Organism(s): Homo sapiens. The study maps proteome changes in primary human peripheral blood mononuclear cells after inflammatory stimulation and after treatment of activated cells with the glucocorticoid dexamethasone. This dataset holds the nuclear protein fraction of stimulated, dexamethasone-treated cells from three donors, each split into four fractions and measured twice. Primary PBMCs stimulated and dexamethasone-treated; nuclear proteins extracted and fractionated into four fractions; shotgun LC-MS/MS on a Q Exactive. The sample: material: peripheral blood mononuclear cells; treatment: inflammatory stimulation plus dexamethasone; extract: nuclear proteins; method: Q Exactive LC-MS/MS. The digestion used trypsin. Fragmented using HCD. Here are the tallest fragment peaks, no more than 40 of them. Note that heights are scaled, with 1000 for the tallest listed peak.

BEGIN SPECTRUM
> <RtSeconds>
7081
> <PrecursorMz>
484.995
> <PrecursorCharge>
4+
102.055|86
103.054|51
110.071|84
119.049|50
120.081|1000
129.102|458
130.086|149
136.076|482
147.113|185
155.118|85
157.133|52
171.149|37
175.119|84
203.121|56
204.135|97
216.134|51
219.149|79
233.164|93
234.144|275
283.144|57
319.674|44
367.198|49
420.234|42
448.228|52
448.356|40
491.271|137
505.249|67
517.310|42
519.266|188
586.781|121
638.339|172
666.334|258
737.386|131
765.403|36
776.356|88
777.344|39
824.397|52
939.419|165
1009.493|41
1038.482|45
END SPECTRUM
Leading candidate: SRGFAFVYFERIDDSK - 99%
Modifications: none
Calculated mass: 1935.9479 Da
Bond coverage: 9 of 15
Source protein: Transformer-2 protein homolog alpha (TRA2A, Q13595)
Protein positions: 159-174
Neutral mass: 1935.951 Da
Order not shown by the fragments: S1-F4, F9-E10, R11-I12
Peak identities: y1 +K 147.113; y2 +S 234.144; y6^2+ 367.198; y8 +FE 1009.493; y8^2+ 505.249; y9^2+ +Y 586.781; b4 448.228; b5 +A 519.266; b6 +F 666.334; b7 +V 765.403; b12^2+ 737.386; y1-18 129.102; y1-17 130.086; y2-18 216.134; a4 420.234; a5 491.271; a6 638.339; imm. E 102.055; imm. F 120.081; imm. Y 136.076